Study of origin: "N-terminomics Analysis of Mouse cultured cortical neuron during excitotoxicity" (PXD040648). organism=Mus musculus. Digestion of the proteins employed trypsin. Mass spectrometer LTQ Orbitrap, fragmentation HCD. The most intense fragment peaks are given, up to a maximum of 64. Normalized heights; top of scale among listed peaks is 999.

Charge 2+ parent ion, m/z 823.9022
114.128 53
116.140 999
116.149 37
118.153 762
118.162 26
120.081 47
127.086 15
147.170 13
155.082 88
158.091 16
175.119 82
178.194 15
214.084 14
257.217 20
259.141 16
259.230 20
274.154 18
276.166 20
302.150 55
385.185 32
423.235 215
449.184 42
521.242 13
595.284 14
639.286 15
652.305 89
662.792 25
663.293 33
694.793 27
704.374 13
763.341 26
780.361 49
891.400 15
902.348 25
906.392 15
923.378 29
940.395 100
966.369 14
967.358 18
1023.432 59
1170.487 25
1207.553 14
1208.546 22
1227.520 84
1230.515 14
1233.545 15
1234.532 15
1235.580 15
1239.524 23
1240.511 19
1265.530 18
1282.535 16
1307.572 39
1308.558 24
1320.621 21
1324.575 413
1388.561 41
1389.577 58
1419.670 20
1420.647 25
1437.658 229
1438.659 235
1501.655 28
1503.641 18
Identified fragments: 118.15 (a1+) | 1324.58 (y12-CH4SO+) | 1438.66 (y13-CH4SO+ isotope) | 1437.66 (y13-CH4SO+) | 423.24 (y3+) | 940.40 (y8+) | 652.31 (y6+) | 1227.52 (y11-CH4SO+) | 175.12 (y1+) | 1023.43 (y9-CH4SO+) | 302.15 (int(PGF)) | 780.36 (y7+) | 120.08 (F immonium) | 449.18 (int(PGFM[+15.9949])) | 1388.56 (y12+) | 663.29 (y12-CH4SO++ isotope) | 1501.66 (y13+) | 694.79 (y12++) | 763.34 (y7-NH3+) | 662.79 (y12-CH4SO++) | 276.17 (y2+) | 259.23 (b2+) | 158.09 (y1-NH3+) | 259.14 (y2-NH3+) | 595.28 (y5+) | 1207.55 (b11-NH3+)
ID: [+32.0564]-IIPGFM[+15.9949]C[+57.0215]QGGDFTR
Estimated confidence: 90%
Alternative assignments: none close
Modifications: a deuterated dimethyl label on the N-terminus, oxidation on M6 and carbamidomethylation on C7 | Elemental formula: C72H107[2H]4N19O21S2 | Error: +0.2 ppm | Cleavages seen: 9 of 13 | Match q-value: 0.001 | Source protein: Peptidyl-prolyl cis-trans isomerase A (Ppia, P17742) | Position in protein: 56-69 | Protein's organism: Mus musculus | Residues whose order the peaks leave open: P3-M6, G10-D11